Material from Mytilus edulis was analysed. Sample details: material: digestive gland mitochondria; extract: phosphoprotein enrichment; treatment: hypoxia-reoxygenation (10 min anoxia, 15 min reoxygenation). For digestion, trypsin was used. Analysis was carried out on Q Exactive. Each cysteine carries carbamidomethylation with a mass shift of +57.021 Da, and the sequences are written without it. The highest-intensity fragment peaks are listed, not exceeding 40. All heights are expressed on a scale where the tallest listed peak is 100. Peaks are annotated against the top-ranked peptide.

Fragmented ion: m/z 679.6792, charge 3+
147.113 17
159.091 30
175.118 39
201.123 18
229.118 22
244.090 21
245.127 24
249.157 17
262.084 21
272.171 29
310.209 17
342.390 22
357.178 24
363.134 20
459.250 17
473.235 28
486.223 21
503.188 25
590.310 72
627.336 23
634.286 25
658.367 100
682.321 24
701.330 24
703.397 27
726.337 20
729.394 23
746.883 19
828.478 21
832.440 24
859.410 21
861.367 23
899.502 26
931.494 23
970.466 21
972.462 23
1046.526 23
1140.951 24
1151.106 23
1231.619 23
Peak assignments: 147.113 (y1 +K); 590.310 (y5); 703.397 (y6 +I); 832.440 (y7 +E); 931.494 (y8 +V); 1046.526 (y9 +D); 262.084 (b2 +NM[+15.9949]); 363.134 (b3 +T); 634.286 (b6 +SAI); 459.250 (y4-NH3); 503.188 (b5-H2O); 861.367 (b8-NH3); 357.178 (int. EIN); 473.235 (int. PFLD)
Peptide call: NM[+15.9949]TSAIPFLDVEINEISK - 0.99
Modifications: oxidation on M2 | Formula: C89H145N21O31S | Matched intensity: 35% | Protein match: COP9 signalosome complex subunit 3 (MEDL_18929, A0A8S3R702) | Species: Mytilus edulis | Precursor neutral mass: 2036.016 Da | Residues whose order the peaks leave open: N1-M2, S4-I6, P7-L9, N14-S17